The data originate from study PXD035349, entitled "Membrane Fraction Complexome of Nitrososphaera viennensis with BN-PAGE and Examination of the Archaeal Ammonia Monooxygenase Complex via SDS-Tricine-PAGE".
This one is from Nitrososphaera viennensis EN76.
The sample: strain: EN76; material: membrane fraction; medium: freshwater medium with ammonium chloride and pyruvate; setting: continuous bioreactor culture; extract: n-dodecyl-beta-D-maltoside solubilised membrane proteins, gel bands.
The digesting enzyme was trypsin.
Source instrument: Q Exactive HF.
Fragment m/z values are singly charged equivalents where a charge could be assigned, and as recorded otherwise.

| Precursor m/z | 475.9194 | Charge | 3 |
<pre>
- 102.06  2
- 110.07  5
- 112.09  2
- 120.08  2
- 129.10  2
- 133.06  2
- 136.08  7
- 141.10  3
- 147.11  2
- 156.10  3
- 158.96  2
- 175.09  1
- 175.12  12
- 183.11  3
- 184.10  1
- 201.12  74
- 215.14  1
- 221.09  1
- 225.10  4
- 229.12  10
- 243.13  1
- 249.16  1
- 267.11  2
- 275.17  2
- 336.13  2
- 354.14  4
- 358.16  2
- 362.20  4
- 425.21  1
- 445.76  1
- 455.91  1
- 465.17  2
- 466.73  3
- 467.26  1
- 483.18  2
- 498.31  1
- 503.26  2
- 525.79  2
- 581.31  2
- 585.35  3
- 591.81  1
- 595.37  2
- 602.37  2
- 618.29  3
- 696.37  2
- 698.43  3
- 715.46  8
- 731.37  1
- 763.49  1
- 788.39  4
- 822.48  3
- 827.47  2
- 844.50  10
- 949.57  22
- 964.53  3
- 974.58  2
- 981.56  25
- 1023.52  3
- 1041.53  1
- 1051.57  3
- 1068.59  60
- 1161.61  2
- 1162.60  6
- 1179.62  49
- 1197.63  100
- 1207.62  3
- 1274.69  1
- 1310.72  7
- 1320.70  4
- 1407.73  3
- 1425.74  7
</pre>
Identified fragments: 1197.63 y10, 201.12 a2, 1068.59 y9, 1179.62 y10-H2O, 981.56 y8, 175.12 y1, 229.12 b2, 844.50 y7, 715.46 y6, 1310.72 y11, 1425.74 p, 110.07 imm(H), 354.14 int. ESH, 225.10 int. SH, 585.35 y5-NH3, 1051.57 y9-NH3, 698.43 y6-NH3, 964.53 y8-NH3, 602.37 y5, 827.47 y7-NH3, 102.06 imm(E), 483.18 int. ESHE, 525.79 y9-H2O^2+, 112.09 imm(R-NH3), 336.13 int. ESH-H2O, 358.16 b3, 267.11 int. HE, 243.13 int. IE, 215.14 int. IE-CO, 498.31 y4-NH3
Top candidate: DIESHEISAIRR (confident)
Formula: C59H100N20O21
Error: -0.6 ppm
Backbone bonds with an ion: 8 of 11
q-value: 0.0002
Protein match: ABC uptake transporter, ATP-binding protein (NVIE_024160, A0A060HT69)
Residues: 253-264
Protein's organism: Nitrososphaera viennensis
Measured neutral mass: 1424.736 Da
Stretches of unproven order: S8-R11